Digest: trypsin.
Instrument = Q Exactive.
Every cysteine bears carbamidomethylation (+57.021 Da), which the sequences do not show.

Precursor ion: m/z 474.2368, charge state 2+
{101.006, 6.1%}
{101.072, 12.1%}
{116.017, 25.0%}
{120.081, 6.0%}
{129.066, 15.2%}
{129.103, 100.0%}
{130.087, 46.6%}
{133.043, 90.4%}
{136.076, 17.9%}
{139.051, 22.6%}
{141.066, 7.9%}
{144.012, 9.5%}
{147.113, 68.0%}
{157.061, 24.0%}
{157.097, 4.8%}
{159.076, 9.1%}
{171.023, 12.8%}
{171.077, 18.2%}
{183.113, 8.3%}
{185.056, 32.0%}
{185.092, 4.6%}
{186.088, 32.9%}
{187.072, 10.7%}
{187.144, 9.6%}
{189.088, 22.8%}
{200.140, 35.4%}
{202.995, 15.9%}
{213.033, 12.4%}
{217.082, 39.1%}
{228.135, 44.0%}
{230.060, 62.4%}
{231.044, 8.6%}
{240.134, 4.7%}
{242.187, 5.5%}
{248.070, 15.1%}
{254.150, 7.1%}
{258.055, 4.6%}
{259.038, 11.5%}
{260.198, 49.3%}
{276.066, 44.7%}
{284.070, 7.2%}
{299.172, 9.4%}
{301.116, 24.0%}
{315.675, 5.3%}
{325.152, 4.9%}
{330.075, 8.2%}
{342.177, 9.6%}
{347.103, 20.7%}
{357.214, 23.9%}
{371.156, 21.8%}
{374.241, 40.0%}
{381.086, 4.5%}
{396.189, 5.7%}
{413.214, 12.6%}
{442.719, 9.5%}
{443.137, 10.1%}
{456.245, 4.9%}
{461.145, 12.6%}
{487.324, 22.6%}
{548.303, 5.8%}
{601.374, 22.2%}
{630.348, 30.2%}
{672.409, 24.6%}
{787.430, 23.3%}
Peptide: CDANINLK (near certain, 99%)
PTMs: only the fixed ones; Chemical formula: C38H66N12O14S; Share of listed intensity explained: 51%; Bond coverage: 7 of 7; Precursor neutral mass: 946.459 Da; Stretches of unproven order: none
Fragment ions: y1 +K (147.113), y2 +L (260.198), y3 +N (374.241), y4 +I (487.324), y5 +N (601.374), y6 +A (672.409), y7 +D (787.430), b2 +CD (276.066), b3 +A (347.103), b4 +N (461.145), y1-H2O (129.103), y1-NH3 (130.087), y2-H2O (242.187), y3-NH3 (357.214), b2-H2O (258.055), b4-H2O (443.137), a1 (133.043), a2 (248.070), ANI internal (299.172), DAN internal (301.116), NIN internal (342.177), ANIN internal (413.214)